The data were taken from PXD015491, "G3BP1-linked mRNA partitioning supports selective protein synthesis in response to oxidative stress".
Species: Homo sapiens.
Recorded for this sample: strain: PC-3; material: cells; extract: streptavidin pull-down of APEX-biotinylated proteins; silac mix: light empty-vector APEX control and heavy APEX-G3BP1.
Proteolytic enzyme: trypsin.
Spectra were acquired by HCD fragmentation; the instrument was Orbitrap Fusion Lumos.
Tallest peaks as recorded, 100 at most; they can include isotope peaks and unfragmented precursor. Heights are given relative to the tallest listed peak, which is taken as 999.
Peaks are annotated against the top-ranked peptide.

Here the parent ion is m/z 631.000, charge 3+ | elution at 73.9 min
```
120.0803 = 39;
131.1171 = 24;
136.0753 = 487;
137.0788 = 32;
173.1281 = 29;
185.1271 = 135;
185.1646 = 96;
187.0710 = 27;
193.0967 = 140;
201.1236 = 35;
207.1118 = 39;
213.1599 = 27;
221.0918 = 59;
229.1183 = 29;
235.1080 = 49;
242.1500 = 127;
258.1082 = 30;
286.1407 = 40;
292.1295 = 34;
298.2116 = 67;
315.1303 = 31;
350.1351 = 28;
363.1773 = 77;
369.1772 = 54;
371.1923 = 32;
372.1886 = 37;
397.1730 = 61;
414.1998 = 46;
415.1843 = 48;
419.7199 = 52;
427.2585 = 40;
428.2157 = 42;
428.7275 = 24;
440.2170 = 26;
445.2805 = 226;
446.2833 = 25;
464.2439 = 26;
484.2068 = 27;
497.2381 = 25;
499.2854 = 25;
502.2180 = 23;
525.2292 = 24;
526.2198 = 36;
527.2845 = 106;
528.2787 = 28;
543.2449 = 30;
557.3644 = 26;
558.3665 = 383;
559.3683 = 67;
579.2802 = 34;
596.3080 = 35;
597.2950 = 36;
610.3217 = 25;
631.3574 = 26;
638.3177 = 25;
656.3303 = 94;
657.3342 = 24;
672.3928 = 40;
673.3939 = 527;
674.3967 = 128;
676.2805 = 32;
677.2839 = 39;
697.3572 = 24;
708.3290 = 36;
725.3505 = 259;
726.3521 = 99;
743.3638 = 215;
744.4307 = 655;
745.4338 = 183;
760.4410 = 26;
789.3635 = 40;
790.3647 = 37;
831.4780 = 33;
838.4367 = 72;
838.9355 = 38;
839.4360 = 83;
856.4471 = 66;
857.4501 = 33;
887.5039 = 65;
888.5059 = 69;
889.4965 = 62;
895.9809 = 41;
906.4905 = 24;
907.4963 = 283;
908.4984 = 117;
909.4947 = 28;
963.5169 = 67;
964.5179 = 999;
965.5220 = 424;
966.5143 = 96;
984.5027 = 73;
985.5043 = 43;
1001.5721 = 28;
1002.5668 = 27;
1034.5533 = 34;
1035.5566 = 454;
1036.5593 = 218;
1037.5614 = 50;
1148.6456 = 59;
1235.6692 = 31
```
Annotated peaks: y1 at 185.1271; y2 at 298.2116; y3 at 445.2805; y4 at 558.3665; y5 at 673.3939; y6 at 744.4307; y7 at 907.4963; y8 at 964.5179; y9 at 1035.5566; y10 at 1148.6456; y11 at 1235.6692; b2 at 242.1500; b3 at 371.1923; b4 at 428.2157; b5 at 527.2845; b6 at 656.3303; b7 at 743.3638; b8 at 856.4471; b10 at 984.5027; y7-H2O at 889.4965; b6-H2O at 638.3177; b7-H2O at 725.3505; b8-H2O at 838.4367; SL-CO internal at 173.1281; EG internal at 187.0710; GY-CO internal at 193.0967; SL internal at 201.1236; YA-CO internal at 207.1118; GY internal at 221.0918; VE internal at 229.1183; YA internal at 235.1080; QE internal at 258.1082; EGV internal at 286.1407; AGY internal at 292.1295; QEG internal at 315.1303; YAD internal at 350.1351; QEGV internal at 414.1998; EGVE internal at 415.1843; Imm-F at 120.0803; Imm-Y at 136.0753; Imm-Y isotope at 137.0788; y3 isotope at 446.2833; y4 isotope at 559.3683; b6 isotope at 657.3342; y5 isotope at 674.3967; b7-H2O isotope at 726.3521; y6 isotope at 745.4338; b8 isotope at 857.4501; y7 isotope at 908.4984; y7 2nd isotope at 909.4947; y8 isotope at 965.5220; b10 isotope at 985.5043; y9 isotope at 1036.5593; y9 2nd isotope at 1037.5614
Assignment: IQEGVESLAGYADIFLR(+10.01) (99%)
Formula: C79[13C]6H133N17[15N]4O27
Calculated mass: 1889.9762 Da
Explained intensity: 81%
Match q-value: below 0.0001
Source protein: Propionyl-CoA carboxylase beta chain, mitochondrial (PCCB, P05166)
Organism: Homo sapiens